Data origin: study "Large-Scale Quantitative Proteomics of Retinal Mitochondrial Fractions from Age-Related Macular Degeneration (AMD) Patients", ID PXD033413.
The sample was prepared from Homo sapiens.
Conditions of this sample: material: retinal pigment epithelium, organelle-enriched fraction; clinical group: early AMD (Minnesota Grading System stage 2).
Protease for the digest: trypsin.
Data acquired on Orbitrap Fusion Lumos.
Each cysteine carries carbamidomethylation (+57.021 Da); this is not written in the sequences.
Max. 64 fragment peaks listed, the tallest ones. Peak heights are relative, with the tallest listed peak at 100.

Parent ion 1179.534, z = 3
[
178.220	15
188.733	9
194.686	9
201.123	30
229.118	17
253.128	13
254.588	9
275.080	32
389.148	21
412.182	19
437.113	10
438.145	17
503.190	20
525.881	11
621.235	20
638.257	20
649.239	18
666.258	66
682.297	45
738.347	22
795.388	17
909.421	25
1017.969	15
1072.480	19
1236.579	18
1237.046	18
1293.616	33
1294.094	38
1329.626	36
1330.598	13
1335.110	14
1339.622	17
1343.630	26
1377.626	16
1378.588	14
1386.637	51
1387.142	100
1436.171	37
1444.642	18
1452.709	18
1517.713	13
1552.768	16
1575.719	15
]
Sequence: DLCNYVSVNGATAHPHIENDGTVYNIGNCFGK
Confidence: 90%
Molecular formula: C151H226N44O51S2 | Bonds covered: 13 of 31 | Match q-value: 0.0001 | Observed mass: 3535.580 Da | Specificity: one end was not made by the enzyme | Order not shown by the fragments: D1-L2, S7-N9, G10-H14, P15-N19, G21-V23, G27-K32
Fragment annotation: 201.123 = a2+, 229.118 = b2+, 275.080 = int(CN), 389.148 = b3+, 438.145 = int(CNY), 503.190 = b4+, 638.257 = a5+, 649.239 = b5-NH3+, 666.258 = b5+, 682.297 = y6+, 795.388 = y7+, 909.421 = y8+, 1017.969 = y18++, 1072.480 = y9+, 1236.579 = y23++, 1329.626 = y12+, 1377.626 = y26-H2O++, 1386.637 = y26++, 1387.142 = y26++ isotope, 1436.171 = y27++, 1444.642 = y13+, 1517.713 = y28++